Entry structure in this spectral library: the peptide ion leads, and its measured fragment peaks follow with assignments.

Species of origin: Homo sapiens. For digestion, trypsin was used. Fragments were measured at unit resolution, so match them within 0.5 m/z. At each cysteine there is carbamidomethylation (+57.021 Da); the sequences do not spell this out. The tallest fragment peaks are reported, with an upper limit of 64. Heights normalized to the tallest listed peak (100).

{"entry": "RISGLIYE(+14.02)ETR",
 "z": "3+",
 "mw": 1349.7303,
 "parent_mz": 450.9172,
 "x": [136.04,175.06,197.18,201.08,208.19,211.16,223.01,225.08,227.07,228.17,229.23,230.13,233.20,235.22,240.94,242.06,249.20,251.16,274.63,276.16,301.13,306.91,320.90,337.09,356.29,357.19,359.20,372.95,402.42,405.24,412.95,433.25,434.18,438.85,441.65,442.43,473.88,518.98,527.35,528.34,538.44,548.26,549.15,554.68,580.41,589.04,635.41,640.39,641.41,642.45,654.14,673.76,675.49,693.50,703.52,711.40,712.37,713.43,803.53,804.63,805.59,816.47,824.66,833.80],
 "y": [3,4,1,1,2,1,4,1,3,1,1,2,3,1,1,2,1,4,3,5,4,4,15,6,100,19,16,11,32,25,14,32,22,16,21,29,19,5,44,13,5,33,15,6,3,8,2,56,32,9,2,2,3,2,2,35,17,3,5,3,3,1,1,1],
 "label": ["Imm-Y","y1","","","","","","","","","","","","","","","","","y4++","y2","","","b6++","","y5++","","","","b7++","y3","y6++","","","","","","b8++","","b5","b5 13C","b9++","y4","y4 13C","","","b10++ or y10-H2O++","","b6","","","","","","","","y5","y5 13C","","b7","b7 13C","","","",""]}
Confidence: fairly confident

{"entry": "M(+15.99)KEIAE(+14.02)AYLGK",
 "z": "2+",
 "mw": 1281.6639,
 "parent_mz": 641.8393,
 "x": [190.05,212.10,246.08,258.14,266.99,276.23,295.27,317.24,329.22,347.23,378.29,379.34,387.09,396.13,397.17,405.20,449.12,450.10,452.12,466.92,468.69,469.33,470.30,477.13,518.26,551.46,562.40,606.50,609.85,610.49,623.38,624.34,625.19,632.61,633.27,694.42,704.63,732.57,740.61,747.65,765.41,766.50,802.54,804.38,878.42,879.40,889.61,902.56,924.61,966.24,967.21,989.74,990.69,1003.40,1007.43,1008.49,1015.33,1079.35,1080.37,1116.57,1136.21,1137.63,1155.20],
 "y": [1,3,2,2,5,4,3,3,2,9,20,3,3,10,4,9,11,5,5,4,6,100,20,14,6,5,4,6,28,10,29,21,6,14,7,8,1,3,1,1,16,3,2,2,24,7,1,3,1,4,1,1,2,1,28,9,1,8,2,1,3,1,3],
 "label": ["","","","","","","","y3","","","","","b3-H2O","","","b3","","","","","","","","","b4","y5","","","","","","","","p-H2O++","","y6","","","","","y7","y7 13C","","","y8","y8 13C","","","","","","","","","y9","y9 13C","","b9","b9 13C","","","",""]}
Confidence: fairly confident

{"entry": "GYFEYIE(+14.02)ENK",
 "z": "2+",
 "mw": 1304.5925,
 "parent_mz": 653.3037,
 "x": [226.15,227.08,244.10,261.11,262.13,277.09,335.15,365.24,368.22,372.28,390.24,392.84,413.17,440.30,497.21,498.22,515.24,516.21,533.32,534.56,543.30,552.35,608.17,628.49,629.45,635.52,636.46,644.37,646.24,660.16,673.87,696.18,745.39,750.43,754.96,773.19,774.28,792.16,793.05,809.40,810.39,827.05,835.88,837.61,869.55,892.30,893.23,905.36,916.28,917.35,921.48,938.43,939.78,965.55,1044.71,1045.45,1046.35,1075.23,1085.47,1086.56,1123.58,1142.27,1159.28,1160.32],
 "y": [10,4,4,10,4,13,6,16,8,19,32,6,6,4,21,17,13,48,72,10,52,8,9,11,12,71,22,57,18,9,24,5,11,5,13,100,11,16,11,54,6,4,6,4,4,6,7,4,70,15,5,33,9,5,8,27,5,6,61,4,4,7,26,10],
 "label": ["","","y2-NH3","y2","","","","","b3","y3-H2O","y3","","","","b4","","y4-H2O","y4-NH3","y4","","y8++","","","","","","","p-H2O++","y5","b5","","","","","","b6","b6 13C","","","y6","y6 13C","","","","","","","","b7","b7 13C","y7-NH3","y7","","","","b8","b8 13C","","y8","y8 13C","","","b9","b9 13C"]}
Confidence: fairly confident